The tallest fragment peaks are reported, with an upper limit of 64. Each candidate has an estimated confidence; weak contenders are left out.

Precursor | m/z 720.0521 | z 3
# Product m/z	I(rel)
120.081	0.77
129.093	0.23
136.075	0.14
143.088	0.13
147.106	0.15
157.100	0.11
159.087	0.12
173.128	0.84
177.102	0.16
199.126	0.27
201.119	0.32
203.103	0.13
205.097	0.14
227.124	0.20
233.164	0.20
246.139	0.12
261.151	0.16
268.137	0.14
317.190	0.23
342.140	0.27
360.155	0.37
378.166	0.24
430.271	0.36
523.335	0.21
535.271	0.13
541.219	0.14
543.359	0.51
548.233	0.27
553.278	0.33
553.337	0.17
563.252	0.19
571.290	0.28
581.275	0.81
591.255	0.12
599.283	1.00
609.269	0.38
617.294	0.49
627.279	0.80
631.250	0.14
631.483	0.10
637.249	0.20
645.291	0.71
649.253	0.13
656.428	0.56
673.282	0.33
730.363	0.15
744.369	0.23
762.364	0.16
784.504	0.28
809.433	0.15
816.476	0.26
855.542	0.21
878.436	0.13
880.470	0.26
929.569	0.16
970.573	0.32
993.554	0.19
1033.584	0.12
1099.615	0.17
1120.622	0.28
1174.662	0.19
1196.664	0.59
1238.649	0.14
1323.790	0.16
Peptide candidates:
- SLPSTFDLTPEDAQLLLAAR, probability 0.90
Calculated monoisotopic mass: 2157.1317 Da
Explained intensity: 25%
Backbone bonds with an ion: 8 of 19
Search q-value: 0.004
Precursor neutral mass: 2157.134 Da
Residues whose order the peaks leave open: S1-T9, Q14-L15, A18-R20
Peak assignments: 317.190 [y3]; 430.271 [y4]; 543.359 [y5]; 784.504 [y7]; 855.542 [y8]; 970.573 [y9]; 1099.615 [y10]; 1196.664 [y11]; 173.128 [a2]; 548.233 [internal PSTFD]; 120.081 [imm(F)]

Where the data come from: The enzyme used for digestion was trypsin.